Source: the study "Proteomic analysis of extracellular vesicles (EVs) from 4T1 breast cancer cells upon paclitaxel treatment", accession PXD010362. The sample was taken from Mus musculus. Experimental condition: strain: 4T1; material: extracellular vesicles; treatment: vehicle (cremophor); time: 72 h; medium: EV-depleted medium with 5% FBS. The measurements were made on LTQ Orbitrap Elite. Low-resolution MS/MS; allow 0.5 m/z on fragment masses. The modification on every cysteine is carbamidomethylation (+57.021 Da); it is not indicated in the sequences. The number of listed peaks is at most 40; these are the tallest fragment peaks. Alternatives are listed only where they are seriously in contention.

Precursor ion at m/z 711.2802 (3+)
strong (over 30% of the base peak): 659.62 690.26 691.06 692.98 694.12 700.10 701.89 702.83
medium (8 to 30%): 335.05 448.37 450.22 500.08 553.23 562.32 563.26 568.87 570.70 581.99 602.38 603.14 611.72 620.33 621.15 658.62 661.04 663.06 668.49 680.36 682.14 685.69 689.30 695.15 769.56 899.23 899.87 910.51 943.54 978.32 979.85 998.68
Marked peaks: 335.05 [y(2)], 448.37 [y(3)], 562.32 [y(4)], 690.26 [y(5)], 910.51 [y(7)], 620.33 [y(10)^2], 450.22 [b(3)], 899.23 [b(15)^2], 979.85 [b(16)^2]
Best hit: CECQEGENQSGYQNLCR
Posterior probability: 0.99
Alternatives: none in contention
Mods: only the fixed ones; Elemental formula: C81H126N28O34S3; Calculated monoisotopic mass: 2130.8153 Da; Intensity explained: 19%; Bond coverage: 8 of 16